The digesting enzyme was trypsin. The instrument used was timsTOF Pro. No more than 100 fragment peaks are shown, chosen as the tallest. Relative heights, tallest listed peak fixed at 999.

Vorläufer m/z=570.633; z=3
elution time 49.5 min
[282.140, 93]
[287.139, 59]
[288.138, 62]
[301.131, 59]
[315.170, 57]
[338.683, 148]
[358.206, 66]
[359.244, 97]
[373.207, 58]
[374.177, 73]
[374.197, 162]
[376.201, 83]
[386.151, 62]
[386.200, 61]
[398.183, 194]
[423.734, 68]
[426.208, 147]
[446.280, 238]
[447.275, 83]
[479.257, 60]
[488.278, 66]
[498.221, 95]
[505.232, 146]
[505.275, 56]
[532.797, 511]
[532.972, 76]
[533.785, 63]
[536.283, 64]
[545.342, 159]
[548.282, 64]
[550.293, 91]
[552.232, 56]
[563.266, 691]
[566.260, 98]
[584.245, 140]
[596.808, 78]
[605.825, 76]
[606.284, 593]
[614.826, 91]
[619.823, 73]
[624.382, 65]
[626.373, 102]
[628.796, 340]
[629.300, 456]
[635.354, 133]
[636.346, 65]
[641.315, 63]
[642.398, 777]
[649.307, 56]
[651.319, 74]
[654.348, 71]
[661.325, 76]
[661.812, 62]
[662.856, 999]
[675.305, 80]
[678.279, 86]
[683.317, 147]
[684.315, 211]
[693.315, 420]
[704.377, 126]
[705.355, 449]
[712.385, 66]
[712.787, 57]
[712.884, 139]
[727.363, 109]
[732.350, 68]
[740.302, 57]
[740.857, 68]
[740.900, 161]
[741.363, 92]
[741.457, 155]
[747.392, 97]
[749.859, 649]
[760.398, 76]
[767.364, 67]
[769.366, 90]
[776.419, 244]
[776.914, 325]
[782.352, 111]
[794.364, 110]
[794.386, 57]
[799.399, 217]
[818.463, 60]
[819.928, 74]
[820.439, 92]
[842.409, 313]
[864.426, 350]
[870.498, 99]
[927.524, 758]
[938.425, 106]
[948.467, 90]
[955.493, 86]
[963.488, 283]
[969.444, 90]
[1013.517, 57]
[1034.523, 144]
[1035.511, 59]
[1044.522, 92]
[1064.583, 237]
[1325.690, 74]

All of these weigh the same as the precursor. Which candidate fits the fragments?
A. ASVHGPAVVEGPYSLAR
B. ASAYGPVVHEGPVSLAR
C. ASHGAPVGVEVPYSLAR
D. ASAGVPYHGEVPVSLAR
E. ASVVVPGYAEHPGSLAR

D. Matching b and y ions: 5 for A, 9 for B, 4 for C, 17 for D and 4 for E.

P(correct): 99%
Annotated peaks: 359.244: y(3) | 446.280: y(4) | 545.342: y(5) | 642.398: y(6) | 741.457: y(7) | 870.498: y(8) | 927.524: y(9) | 1064.583: y(10) | 532.797: y(10)++ | 662.856: y(12)++ | 712.385: y(13)++ | 740.900: y(14)++ | 776.419: y(15)++ | 819.928: y(16)++ | 287.139: b(4) | 386.200: b(5) | 969.444: b(10) | 624.382: y(6)-H2O | 605.825: y(11)-NH3++ | 654.348: y(12)-NH3++ | 398.183: int. PYH | 584.245: int. PYHGE | 683.317: int. PYHGEV | 776.914: y(15)++ isotope